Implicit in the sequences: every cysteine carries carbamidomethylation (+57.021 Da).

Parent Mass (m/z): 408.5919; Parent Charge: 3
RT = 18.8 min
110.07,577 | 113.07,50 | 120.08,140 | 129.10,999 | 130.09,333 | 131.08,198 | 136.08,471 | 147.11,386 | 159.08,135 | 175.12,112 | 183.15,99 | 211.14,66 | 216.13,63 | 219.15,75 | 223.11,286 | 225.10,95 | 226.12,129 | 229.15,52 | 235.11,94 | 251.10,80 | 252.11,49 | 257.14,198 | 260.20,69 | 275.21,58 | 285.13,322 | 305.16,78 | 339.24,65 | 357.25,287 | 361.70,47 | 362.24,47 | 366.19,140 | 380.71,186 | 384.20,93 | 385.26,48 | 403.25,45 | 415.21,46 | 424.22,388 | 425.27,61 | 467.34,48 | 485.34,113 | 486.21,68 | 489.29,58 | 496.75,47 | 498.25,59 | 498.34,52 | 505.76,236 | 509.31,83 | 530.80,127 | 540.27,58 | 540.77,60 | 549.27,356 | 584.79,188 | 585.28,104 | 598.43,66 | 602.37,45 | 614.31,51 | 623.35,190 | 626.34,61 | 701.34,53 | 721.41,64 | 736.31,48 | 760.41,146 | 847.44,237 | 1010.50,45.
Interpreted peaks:
- y1 +K, 147.11
- y2 +L, 260.20
- y3 +P, 357.25
- y4 +K, 485.34
- y5 +L, 598.43
- b2 +HF, 285.13
- b3 +V, 384.20
- b4 +N, 498.25
- b5 +K, 626.34
- y1-H2O, 129.10
- y1-NH3, 130.09
- y3-H2O, 339.24
- y4-H2O, 467.34
- b3-H2O, 366.19
- b5-NH3(2+), 305.16
- b6-H2O, 721.41
- b6-NH3(2+), 361.70
- a2, 257.14
- Imm-H, 110.07
- Imm-F, 120.08
Best hit: HFVNKLKPLK
Probability correct: 99%
Formula: C59H98N16O12
Theoretical neutral mass: 1222.7550 Da
Precursor error: -0.9 ppm

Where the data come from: Recorded for this sample: run type: standard. Fragmentation used: HCD. Origin: chemical peptide synthesis.